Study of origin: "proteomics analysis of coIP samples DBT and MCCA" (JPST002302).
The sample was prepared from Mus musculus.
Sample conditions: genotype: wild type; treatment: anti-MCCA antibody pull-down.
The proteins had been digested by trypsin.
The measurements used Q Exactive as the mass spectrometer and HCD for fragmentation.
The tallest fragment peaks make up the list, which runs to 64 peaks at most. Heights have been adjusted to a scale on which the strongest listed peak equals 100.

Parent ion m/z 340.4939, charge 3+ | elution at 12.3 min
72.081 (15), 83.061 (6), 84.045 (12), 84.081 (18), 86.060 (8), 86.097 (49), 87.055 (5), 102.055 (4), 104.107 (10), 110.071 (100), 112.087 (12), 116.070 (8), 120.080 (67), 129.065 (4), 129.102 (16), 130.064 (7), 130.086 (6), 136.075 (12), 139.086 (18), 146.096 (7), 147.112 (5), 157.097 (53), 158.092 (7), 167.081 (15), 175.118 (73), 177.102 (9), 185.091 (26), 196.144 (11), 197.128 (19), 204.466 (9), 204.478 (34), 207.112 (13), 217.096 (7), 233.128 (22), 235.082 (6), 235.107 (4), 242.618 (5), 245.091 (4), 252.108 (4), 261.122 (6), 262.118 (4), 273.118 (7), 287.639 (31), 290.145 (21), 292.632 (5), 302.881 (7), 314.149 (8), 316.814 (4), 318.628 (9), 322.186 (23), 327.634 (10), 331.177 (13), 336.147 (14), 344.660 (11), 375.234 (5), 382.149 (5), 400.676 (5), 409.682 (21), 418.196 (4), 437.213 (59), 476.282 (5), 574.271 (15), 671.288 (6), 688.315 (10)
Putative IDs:
- [+26.0157]-ASFNHFDR - 0.85
Modified residues: an acetaldehyde adduct on the N-terminus
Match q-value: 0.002
Order not fixed by the main ion series: A1-S2
Matched peaks: {"87.06": "imm. N", "110.07": "imm. H", "112.09": "imm. R-NH3", "120.08": "imm. F", "157.10": "a2+", "158.09": "y1-NH3+", "167.08": "b2-H2O+", "175.12": "y1+", "185.09": "b2+", "207.11": "internal-SF-CO", "217.10": "internal-SF-H2O", "235.11": "internal-SF", "252.11": "internal-NH", "262.12": "internal-FN", "273.12": "y2-NH3+", "287.64": "y4++", "290.15": "y2+", "314.15": "b3-H2O+", "336.15": "y5-NH3++", "344.66": "y5++", "409.68": "y6-NH3++", "418.20": "y6++", "437.21": "y3+", "574.27": "y4+", "671.29": "y5-NH3+", "688.32": "y5+"}